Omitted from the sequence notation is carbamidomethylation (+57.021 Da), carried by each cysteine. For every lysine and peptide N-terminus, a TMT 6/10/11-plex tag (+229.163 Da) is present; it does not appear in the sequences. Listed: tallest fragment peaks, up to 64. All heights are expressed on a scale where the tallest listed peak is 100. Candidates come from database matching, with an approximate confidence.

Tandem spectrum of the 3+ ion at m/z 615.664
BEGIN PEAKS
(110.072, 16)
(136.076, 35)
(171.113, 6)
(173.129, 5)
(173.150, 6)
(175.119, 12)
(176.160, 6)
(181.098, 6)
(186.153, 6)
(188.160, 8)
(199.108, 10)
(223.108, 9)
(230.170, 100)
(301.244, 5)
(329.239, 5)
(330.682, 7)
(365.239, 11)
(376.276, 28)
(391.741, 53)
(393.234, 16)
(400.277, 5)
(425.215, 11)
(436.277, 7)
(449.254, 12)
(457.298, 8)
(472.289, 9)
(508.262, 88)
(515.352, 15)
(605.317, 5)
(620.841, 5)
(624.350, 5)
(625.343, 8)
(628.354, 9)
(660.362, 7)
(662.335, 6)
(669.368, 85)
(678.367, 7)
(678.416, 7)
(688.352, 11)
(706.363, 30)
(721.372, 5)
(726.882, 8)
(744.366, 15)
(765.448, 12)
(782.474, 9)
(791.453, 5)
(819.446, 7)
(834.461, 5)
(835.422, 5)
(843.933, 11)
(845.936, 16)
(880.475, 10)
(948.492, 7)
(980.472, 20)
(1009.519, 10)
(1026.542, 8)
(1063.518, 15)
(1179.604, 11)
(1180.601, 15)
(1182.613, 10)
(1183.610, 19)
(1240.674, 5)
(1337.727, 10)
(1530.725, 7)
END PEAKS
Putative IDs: {"YDPTIEDSYRK": "99%"}
Mods: only the fixed ones
Matched intensity: 69%
Backbone bonds with an ion: 8 of 10
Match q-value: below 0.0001
Residues the ladder does not order: S8-R10
Matched peaks: y1 376.276, y4 782.474, y4^2+ 391.741, y5^2+ 449.254, y6 1026.542, y8 1240.674, y8^2+ 620.841, y9 1337.727, y9^2+ 669.368, y10^2+ 726.882, b1 393.234, b2 508.262, b3 605.317, b4 706.363, b5 819.446, b6 948.492, b7 1063.518, y2-NH3 515.352, y3-NH3 678.416, y4-NH3 765.448, y5-NH3 880.475, y6-NH3 1009.519, y9-H2O^2+ 660.362, b4-H2O 688.352, a1 365.239, a4 678.367, a5 791.453, internal-PT-CO 171.113, internal-PT-H2O 181.098, internal-PT 199.108, immonium Y 136.076, cleaved tag 230.170

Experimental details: The specimen is from Drosophila melanogaster. Sample conditions: extract: iPOND streptavidin pull-down of EdU-labelled nascent chromatin; multiplexed conditions: EdU pulse and thymidine chase replicates. The proteins underwent trypsin digestion. Frag. method: HCD.